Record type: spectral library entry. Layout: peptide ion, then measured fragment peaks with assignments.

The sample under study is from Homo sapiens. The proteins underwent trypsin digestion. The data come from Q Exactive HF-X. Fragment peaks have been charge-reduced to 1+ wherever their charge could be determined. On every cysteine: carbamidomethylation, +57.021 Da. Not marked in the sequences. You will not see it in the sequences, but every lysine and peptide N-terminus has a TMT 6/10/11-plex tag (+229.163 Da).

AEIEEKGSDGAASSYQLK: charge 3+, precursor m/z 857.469
136.076		11 (immonium Y)
173.150		6
175.120		16
230.171		56 (intact tag)
301.208		8 (b1)
376.277		24 (y1)
430.252		14 (b2)
459.242		16
489.361		11 (y2)
504.254		18
617.421		6 (y3)
619.282		11
672.379		7 (b4)
758.426		6
831.362		27
930.430		8
954.551		6 (y6)
1047.501		6
1137.635		37
1153.646		15 (y9)
1192.562		6
1238.682		12
1256.578		8
1266.677		56
1351.767		8
1379.762		35
1417.763		39 (b9)
1517.829		7 (a11)
1542.826		25
1545.823		12 (b11)
1556.683		7
1559.691		12
1616.861		8 (b12)
1641.894		6
1650.841		9
1714.811		47
2082.045		9 (b16)
2414.281		48
2553.392		9
2570.405		100 (precursor)
P(correct): 0.99

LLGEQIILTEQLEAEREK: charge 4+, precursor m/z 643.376
101.071		16 (immonium Q)
102.055		10 (immonium E)
110.072		11
120.081		13
136.076		10
187.072		9 (internal GE)
197.129		7 (internal LT-H2O)
199.181		11 (internal II-CO)
215.140		5 (internal LT)
227.176		5 (internal II)
230.171		37 (intact tag)
248.182		6
315.260		6 (a1)
343.255		17 (b1)
376.277		18 (y1)
456.340		22 (b2)
505.320		6 (y2)
513.361		25 (b3)
614.410		7
659.431		15
661.421		10 (y3)
742.469		13 (a5)
770.464		100 (b5)
855.554		6 (a6)
861.502		17 (y5)
883.548		41 (b6)
928.645		5
990.545		12 (y6)
996.633		7 (b7)
1103.629		16 (y7)
1214.664		7 (y8-NH3)
1231.688		25 (y8)
1304.652		12
1342.720		5 (y9-H2O)
1360.731		24 (y9)
1417.738		8
1461.779		75 (y10)
1556.849		9 (y11-H2O)
1574.864		68 (y11)
1687.949		34 (y12)
P(correct): 0.99

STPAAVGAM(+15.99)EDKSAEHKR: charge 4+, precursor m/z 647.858
110.071		4 (immonium H)
175.119		16 (y1)
230.171		35 (intact tag)
317.203		5 (b1)
373.221		5
418.251		15 (b2)
445.299		7
586.341		15 (b4)
657.377		31 (b5)
669.438		9 (y3)
756.449		5 (b6)
813.469		6 (b7)
1295.778		8
1313.809		19 (y7)
1428.837		6 (y8)
1532.885		6
1545.840		8
1557.881		9 (y9)
1640.918		11 (y10-CH4SO)
1690.013		25
1711.953		9 (y11-CH4SO)
1751.956		5
1768.976		32 (y12-CH4SO)
1785.137		13
1868.045		13 (y13-CH4SO)
1877.942		10
2107.173		11 (y16-CH4SO)
2352.285		7
2368.295		46
2432.297		10
2438.379		11
2480.389		6
2507.399		9
2524.416		100
2573.389		5
2588.679		10
2589.420		10
3061.703		7
3077.720		6
3079.720		16
P(correct): 0.99

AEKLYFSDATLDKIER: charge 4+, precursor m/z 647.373
110.072		16
120.081		53 (immonium F)
136.076		34 (immonium Y)
169.134		10
175.119		28 (y1)
230.171		57 (intact tag)
376.277		10
401.236		9
473.330		13
500.305		8
536.308		6
607.345		10
774.506		33 (y4)
787.510		8 (b3)
792.495		10
872.600		7 (a4)
900.594		10 (b4)
1035.665		6 (a5)
1063.658		15 (b5)
1168.601		11
1174.703		25 (y8)
1210.729		8 (b6)
1315.671		13
1364.805		6
1408.925		12
1412.788		32 (b8)
1416.752		43
1563.041		43
1584.873		5 (b10)
1812.983		7 (b12)
2023.037		6
2170.242		7 (b13)
2272.230		10
2278.247		7
2413.358		12
2430.361		72
2586.481		100 (precursor)
2926.838		11
2966.623		15
3073.903		5
P(correct): 0.99